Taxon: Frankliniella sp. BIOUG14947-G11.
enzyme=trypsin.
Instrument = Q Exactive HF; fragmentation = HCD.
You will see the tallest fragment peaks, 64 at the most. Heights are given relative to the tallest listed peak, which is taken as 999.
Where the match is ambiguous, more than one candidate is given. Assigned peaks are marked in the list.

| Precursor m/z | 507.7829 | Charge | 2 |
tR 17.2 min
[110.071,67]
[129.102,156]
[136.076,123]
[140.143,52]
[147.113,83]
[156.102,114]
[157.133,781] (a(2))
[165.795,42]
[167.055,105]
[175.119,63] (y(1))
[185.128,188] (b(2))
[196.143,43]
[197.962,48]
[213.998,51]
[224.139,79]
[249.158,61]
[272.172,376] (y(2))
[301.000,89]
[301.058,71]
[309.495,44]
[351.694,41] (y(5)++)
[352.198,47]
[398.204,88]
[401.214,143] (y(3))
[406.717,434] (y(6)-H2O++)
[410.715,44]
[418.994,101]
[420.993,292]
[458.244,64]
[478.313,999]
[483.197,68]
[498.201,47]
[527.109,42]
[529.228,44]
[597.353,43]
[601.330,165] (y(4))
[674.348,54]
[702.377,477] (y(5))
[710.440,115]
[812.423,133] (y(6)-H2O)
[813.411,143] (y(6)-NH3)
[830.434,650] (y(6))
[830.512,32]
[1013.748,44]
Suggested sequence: AIQTK(lac)EPR (90%)
Modified residues: lactylation on K5
Mass error: +0.7 ppm
Explained intensity: 52%
Source protein: Probable 26S proteasome non-ATPase regulatory subunit 3 (LOC113204036, A0A6J1S2H5)
Residues: 50-57
Precursor neutral mass: 1013.551 Da
Order not fixed by the main ion series: A1-I2